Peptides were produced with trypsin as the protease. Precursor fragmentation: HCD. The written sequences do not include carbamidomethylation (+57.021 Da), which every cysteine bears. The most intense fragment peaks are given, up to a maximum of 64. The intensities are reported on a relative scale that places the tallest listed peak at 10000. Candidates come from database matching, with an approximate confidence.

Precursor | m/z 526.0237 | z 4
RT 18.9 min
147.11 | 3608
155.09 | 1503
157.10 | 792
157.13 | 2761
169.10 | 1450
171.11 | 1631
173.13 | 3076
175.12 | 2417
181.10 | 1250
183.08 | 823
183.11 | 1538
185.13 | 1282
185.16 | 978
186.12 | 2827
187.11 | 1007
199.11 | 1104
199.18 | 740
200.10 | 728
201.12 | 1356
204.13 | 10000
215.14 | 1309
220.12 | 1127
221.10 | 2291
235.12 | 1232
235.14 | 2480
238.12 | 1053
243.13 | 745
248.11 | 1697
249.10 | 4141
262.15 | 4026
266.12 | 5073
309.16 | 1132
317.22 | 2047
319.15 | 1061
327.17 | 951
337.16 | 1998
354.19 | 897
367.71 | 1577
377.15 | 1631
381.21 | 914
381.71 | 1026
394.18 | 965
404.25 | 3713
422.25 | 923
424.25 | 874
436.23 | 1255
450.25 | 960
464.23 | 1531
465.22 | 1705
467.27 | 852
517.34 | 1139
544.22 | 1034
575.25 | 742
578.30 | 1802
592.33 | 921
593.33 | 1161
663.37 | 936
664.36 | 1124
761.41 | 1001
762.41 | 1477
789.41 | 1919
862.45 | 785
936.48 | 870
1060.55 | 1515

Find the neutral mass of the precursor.
The neutral mass is 2100.066 Da, from (m/z − 1.00728) × 4.

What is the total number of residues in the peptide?
Length: 19 residues.

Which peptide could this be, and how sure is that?
LAQHQPTQHPTSEELSIGK (very strong)

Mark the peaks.
y1 147.11
y2 204.13
y3 317.22
y4 404.25
y5 517.34
y8 862.45
y10 1060.55
b2 185.13
b4 450.25
b5 578.30
y2-H2O 186.12
y2-NH3 187.11
a2 157.13
a4 422.25
internal QPT-H2O 309.16
internal QPT 327.17
internal AQH 337.16
internal QHQ 394.18
internal HQPT 464.23
internal AQHQ 465.22
internal PTSEE 544.22

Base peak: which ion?
m/z 204.13, ion y2, the last 2 residues (GK), charge 1+.

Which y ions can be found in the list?
y1, y2, y3, y4, y5, y8 and y10.

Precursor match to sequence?
With a calculated m/z of 526.0223, the error comes to +2.7 ppm.

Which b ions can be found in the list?
b2, b4 and b5.